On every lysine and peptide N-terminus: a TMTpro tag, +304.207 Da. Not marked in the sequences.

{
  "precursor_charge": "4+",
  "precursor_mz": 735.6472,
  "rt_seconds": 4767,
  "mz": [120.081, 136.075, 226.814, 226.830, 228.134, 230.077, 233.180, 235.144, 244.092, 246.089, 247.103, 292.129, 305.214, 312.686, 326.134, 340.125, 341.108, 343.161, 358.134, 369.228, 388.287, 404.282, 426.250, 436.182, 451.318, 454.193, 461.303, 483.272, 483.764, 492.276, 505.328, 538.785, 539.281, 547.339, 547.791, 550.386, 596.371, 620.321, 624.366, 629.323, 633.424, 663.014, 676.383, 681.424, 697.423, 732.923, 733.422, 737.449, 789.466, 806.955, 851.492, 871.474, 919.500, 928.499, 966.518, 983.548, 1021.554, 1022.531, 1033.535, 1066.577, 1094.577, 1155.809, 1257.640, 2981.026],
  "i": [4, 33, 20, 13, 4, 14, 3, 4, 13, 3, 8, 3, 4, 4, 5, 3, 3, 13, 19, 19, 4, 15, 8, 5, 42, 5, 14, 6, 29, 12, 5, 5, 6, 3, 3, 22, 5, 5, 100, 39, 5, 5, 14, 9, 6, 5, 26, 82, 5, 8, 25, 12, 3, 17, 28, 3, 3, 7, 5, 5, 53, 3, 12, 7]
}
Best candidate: EIELEDKFENMGAQM[Oxidation]VK (95%); or EIELEDKFENM[Oxidation]GAQMVK (5%)
PTMs: oxidation on M15
Formula: C110[13C]21H214N24[15N]6O40S2
Calculated monoisotopic mass: 2938.5602 Da
Precursor neutral mass: 2938.560 Da
Order not shown by the fragments: E1-I2, E5-D6, M11-G12, A13-Q14
Interpreted peaks, assuming the first:
- 451.318: y1
- 550.386: y2
- 697.423: y3
- 547.339: b2
- 676.383: b3
- 789.466: b4
- 1033.535: b6
- 733.422: b7++
- 806.955: b8++
- 871.474: b9++
- 928.499: b10++
- 1022.531: b12++
- 633.424: y3-CH4SO
- 919.500: b10-H2O++
- 120.081: immonium F
- 305.214: whole tag

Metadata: The digestion used trypsin. The experiment used Orbitrap Fusion Lumos as its mass spectrometer.